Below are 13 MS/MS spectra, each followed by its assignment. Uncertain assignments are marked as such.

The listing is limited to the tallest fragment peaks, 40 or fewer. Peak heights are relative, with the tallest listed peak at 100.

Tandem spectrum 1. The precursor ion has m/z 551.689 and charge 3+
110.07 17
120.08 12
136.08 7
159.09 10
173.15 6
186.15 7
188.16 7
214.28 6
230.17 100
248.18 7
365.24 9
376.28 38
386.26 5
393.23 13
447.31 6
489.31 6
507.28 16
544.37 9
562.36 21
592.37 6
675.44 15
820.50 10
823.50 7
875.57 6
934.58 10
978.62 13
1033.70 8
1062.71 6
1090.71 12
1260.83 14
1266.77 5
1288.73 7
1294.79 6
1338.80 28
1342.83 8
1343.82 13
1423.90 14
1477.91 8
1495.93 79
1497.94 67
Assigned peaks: y1 +K[+229.1629] 376.28; y2 +W 562.36; y3 +L 675.44; b1 +[+229.1629]-Y 393.23; b2 +N 507.28; b4^2 +IK[+229.1629] 489.31; b5 +L 1090.71; a1 365.24; a3 592.37; a5 1062.71; imm(Y) 136.08; imm(W) 159.09; tag ion 230.17
Peptide call: [+229.1629]-YNIK[+229.1629]LWK[+229.1629] isolated at M+1 (prob. 99%)
Neutral mass: 1652.045 Da (M+1 peak)

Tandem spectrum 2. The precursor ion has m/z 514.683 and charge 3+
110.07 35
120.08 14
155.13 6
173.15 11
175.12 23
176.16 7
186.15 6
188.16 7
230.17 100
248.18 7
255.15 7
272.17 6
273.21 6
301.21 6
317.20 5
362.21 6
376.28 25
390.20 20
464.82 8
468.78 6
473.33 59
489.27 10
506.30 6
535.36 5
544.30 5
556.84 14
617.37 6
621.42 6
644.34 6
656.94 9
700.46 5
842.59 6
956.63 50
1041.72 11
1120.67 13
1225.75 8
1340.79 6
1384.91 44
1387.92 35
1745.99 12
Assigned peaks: y1 +K[+229.1629] 376.28; y2 +P 473.33; y4 +NI 700.46; y7^2 +AK[+229.1629]L 621.42; b1 +[+229.1629]-A 301.21; b4 +AK[+229.1629]L 842.59; b5 +N 956.63; b6^2 +I 535.36; a1 273.21; tag ion 230.17
Peptide call: [+229.1629]-AAK[+229.1629]LNIPK[+229.1629] (prob. 99%)
Taxon: Homo sapiens
Neutral mass: 1541.027 Da

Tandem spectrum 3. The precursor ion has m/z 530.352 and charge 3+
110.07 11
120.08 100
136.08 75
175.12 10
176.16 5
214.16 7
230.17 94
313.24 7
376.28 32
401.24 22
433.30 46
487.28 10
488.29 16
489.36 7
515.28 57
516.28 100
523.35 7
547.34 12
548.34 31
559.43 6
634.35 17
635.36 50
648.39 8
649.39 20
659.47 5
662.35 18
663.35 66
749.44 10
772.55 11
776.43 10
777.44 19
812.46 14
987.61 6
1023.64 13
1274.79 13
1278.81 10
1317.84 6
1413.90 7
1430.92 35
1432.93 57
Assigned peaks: y2 +K[+229.1629]L 489.36; y4 +GL 659.47; a1 559.43; a3 772.55; tag ion 230.17
Peptide call: [+229.1629]-K[+229.1629]NVEGLK[+229.1629]L isolated at M+1 (prob. 50%); else other (prob. 50%)
Neutral mass: 1588.034 Da (M+1 peak)

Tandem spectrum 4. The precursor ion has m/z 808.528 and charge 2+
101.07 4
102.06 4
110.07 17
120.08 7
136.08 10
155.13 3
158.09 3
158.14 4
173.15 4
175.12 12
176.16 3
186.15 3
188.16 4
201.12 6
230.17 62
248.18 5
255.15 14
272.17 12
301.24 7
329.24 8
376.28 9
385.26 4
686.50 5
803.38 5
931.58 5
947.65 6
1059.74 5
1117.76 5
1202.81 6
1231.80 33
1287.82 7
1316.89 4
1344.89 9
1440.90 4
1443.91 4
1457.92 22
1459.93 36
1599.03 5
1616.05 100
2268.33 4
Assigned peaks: y1 +R 175.12; y2 +P 272.17; y3 +L 385.26; b1 +[+229.1629]-V 329.24; b2 +K[+229.1629] 686.50; b5 +LFI 1059.74; y1-17 158.09; y2-17 255.15; a1 301.24; imm(F) 120.08; tag ion 230.17
Peptide call: [+229.1629]-VK[+229.1629]LFIGNLPR isolated at M+1 (prob. 95%)
Neutral mass: 1615.041 Da (M+1 peak)

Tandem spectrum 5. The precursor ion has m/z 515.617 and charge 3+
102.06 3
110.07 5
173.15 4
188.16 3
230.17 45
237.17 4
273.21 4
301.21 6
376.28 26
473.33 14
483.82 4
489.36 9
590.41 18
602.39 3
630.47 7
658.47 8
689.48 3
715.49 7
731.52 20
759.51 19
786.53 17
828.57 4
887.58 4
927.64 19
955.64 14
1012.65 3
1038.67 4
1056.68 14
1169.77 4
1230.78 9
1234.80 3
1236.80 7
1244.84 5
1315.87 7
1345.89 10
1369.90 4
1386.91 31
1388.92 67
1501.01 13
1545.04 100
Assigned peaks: y1 +K[+229.1629] 376.28; y2 +P 473.33; y2^2 237.17; imm(E) 102.06; tag ion 230.17
Peptide call: TPNETTSVLEPK[+229.1629] (prob. 30%); else other (prob. 70%)
Neutral mass: 1543.829 Da

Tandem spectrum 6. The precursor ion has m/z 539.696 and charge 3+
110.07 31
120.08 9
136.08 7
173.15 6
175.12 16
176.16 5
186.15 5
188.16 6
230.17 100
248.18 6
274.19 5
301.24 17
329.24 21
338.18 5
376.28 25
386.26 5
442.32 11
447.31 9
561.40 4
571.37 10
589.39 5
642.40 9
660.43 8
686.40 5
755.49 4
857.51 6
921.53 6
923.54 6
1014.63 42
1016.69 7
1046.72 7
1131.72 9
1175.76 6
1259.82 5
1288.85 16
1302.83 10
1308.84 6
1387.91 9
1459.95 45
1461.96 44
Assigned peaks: y1 +K[+229.1629] 376.28; b1 +[+229.1629]-V 329.24; b2 +L 442.32; b3 +E 571.37; b4 +A 642.40; b5 +I 755.49; a1 301.24; tag ion 230.17
Peptide call: [+229.1629]-VLEAIQK[+229.1629]K[+229.1629] isolated at M+1 (prob. 99%)
Taxon: Homo sapiens
Neutral mass: 1616.066 Da (M+1 peak)

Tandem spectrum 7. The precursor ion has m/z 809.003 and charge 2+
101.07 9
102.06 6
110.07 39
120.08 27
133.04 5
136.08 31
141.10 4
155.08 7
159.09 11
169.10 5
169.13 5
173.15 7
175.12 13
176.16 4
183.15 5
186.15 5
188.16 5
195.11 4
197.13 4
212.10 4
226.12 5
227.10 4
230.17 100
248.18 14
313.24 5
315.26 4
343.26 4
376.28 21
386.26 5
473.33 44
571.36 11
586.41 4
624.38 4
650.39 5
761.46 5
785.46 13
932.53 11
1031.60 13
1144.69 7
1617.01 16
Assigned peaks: y1 +K[+229.1629] 376.28; y2 +P 473.33; y3 +I 586.41; b1 +[+229.1629]-I 343.26; b2 +K[+100.0160] 571.36; b4 +VD 785.46; b5 +F 932.53; b6 +V 1031.60; b7 +I 1144.69; a1 315.26; prec 1617.01; imm(F) 120.08; tag ion 230.17
Peptide call: [+229.1629]-IK[+100.0160]VDFVIPK[+229.1629] (prob. 90%)
Taxon: Homo sapiens
Neutral mass: 1615.991 Da

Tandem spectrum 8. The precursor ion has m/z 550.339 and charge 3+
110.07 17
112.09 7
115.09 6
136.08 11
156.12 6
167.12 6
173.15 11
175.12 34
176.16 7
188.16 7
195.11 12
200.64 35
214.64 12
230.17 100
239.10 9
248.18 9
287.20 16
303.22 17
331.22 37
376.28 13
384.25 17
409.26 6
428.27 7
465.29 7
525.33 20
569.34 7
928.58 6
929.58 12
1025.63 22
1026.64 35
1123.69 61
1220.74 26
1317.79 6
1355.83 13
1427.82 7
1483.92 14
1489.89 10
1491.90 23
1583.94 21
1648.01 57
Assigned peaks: y1 +R 175.12; y6 928.58; y7 +P 1025.63; b1 +[+229.1629]-T 331.22; b2 +P 428.27; b3 +P 525.33; a1 303.22; imm(R-17) 112.09; tag ion 230.17; y6 13C 929.58; y7 13C 1026.64
Peptide call: [+229.1629]-TPPPPPPK[+229.1629]TTR isolated at M+2 (prob. 98%)
Taxon: Homo sapiens
Neutral mass: 1647.995 Da (M+2 peak)

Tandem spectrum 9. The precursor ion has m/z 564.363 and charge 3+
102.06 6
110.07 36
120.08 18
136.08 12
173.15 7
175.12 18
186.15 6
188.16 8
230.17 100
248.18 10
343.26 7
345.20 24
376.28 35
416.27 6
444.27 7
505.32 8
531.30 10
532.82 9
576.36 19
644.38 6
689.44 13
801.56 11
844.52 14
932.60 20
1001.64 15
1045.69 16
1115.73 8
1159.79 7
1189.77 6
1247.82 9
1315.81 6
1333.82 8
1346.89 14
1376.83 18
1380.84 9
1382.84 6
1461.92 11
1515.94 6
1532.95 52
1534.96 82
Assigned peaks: y1 +K[+229.1629] 376.28; y2 +E 505.32; y3 +A 576.36; y4 +I 689.44; y6 +LK[+229.1629] 1159.79; b1 +[+229.1629]-D 345.20; b2 +V 444.27; b3 +S 531.30; b4 +L 644.38; b5 +K[+229.1629] 1001.64; a2 416.27; imm(E) 102.06; tag ion 230.17
Peptide call: [+229.1629]-DVSLK[+229.1629]IAEK[+229.1629] isolated at M+1 (prob. 99%)
Taxon: Homo sapiens
Neutral mass: 1690.067 Da (M+1 peak)

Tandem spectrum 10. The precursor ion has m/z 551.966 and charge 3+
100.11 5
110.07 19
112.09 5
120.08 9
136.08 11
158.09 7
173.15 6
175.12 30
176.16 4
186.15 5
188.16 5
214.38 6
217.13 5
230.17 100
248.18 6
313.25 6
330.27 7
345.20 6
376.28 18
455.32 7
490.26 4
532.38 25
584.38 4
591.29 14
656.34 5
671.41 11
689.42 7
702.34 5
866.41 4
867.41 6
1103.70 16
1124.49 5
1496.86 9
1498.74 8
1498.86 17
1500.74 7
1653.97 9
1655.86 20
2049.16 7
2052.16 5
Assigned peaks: y1 +R 175.12; y5 591.29; y8 +SST 866.41; b2 +K[+229.1629]P 455.32; b4 +FS 689.42; y1-17 158.09; b3-18 584.38; b4-18 671.41; a1 330.27; imm(R-17) 112.09; imm(F) 120.08; tag ion 230.17
Peptide call: K[+229.1629]PFSVSSTPTMSR (prob. 75%); else [+229.1629]-KPFSVSSTPTMSR (prob. 15%)
Positional isomers that this scan does not fully resolve.
Taxon: Homo sapiens
Neutral mass: 1652.876 Da

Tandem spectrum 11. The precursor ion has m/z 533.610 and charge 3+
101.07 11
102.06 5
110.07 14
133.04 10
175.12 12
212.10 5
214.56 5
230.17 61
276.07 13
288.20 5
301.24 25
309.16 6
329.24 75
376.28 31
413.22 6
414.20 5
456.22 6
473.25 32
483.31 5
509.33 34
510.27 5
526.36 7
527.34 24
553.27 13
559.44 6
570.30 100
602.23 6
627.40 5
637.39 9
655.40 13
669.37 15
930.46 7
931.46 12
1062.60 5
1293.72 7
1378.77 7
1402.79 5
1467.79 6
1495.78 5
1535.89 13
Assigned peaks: y1 +R 175.12; y4 +PNS 473.25; y5 +P 570.30; y6 +V 669.37; b1 +[+229.1629]-V 329.24; b3 +PT 527.34; b4 +Q 655.40; b6 +C[+57.0215]D 930.46; y4-17 456.22; y5-17 553.27; b3-18 509.33; b4-18 637.39; a1 301.24; a4 627.40; int. PN 212.10; int. C[+57.0215]D 276.07; int. PPN 309.16; int. PTQC[+57.0215]D 602.23; imm(Q) 101.07; imm(C(cam)) 133.04; tag ion 230.17
Peptide call: [+229.1629]-VPTQC[+57.0215]DVPPNSR (prob. 99%)
Taxon: Homo sapiens
Neutral mass: 1597.808 Da

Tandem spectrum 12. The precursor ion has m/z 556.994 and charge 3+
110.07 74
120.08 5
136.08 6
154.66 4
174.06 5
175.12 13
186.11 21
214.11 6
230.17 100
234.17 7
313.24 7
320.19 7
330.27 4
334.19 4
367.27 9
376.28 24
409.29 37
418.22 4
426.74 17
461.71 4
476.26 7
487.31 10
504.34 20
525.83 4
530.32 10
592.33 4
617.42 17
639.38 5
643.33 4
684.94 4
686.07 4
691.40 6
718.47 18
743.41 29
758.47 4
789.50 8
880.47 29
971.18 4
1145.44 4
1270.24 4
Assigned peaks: y1 +K[+229.1629] 376.28; y2 +Q 504.34; y3 +L 617.42; y4 +T 718.47; y5 +A 789.50; b4 743.41; b5 +H 880.47; b6^2 +A 476.26; a3 487.31; imm(H) 110.07; tag ion 230.17
Peptide call: [+229.1629]-LGDK[+100.0160]HATLQK[+229.1629] (prob. 85%); else other (prob. 15%)
Taxon: Homo sapiens
Neutral mass: 1667.960 Da

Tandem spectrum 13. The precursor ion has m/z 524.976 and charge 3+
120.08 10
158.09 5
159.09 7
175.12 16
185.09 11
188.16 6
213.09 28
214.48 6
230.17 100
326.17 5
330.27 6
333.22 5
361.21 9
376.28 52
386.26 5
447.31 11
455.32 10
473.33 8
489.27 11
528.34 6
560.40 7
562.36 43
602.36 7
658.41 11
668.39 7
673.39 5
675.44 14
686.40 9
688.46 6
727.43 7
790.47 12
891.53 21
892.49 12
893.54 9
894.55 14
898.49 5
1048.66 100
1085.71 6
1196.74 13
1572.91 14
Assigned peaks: y1 +K[+229.1629] 376.28; y2 +W 562.36; y3 +L 675.44; y4 +D 790.47; b2 +K[+229.1629]P 455.32; b5 +SGS 686.40; b7 +PD 898.49; y3-17 658.41; b5-18 668.39; a1 330.27; prec 1572.91; int. PDL 326.17; imm(W) 159.09; tag ion 230.17
Peptide call: K[+229.1629]PSGSPDLWK[+229.1629] (prob. 70%); else [+229.1629]-KPSGSPDLWK[+229.1629] (prob. 25%)
Positional isomers that this scan does not fully resolve.
Taxon: Homo sapiens
Neutral mass: 1571.906 Da

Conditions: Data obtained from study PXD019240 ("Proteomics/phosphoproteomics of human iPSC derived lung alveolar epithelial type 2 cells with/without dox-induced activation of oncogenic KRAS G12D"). Organism(s): Homo sapiens. Cleaved with trypsin. Instrument | Q Exactive HF-X. Charge deconvolution was applied to those fragments whose charge was readable.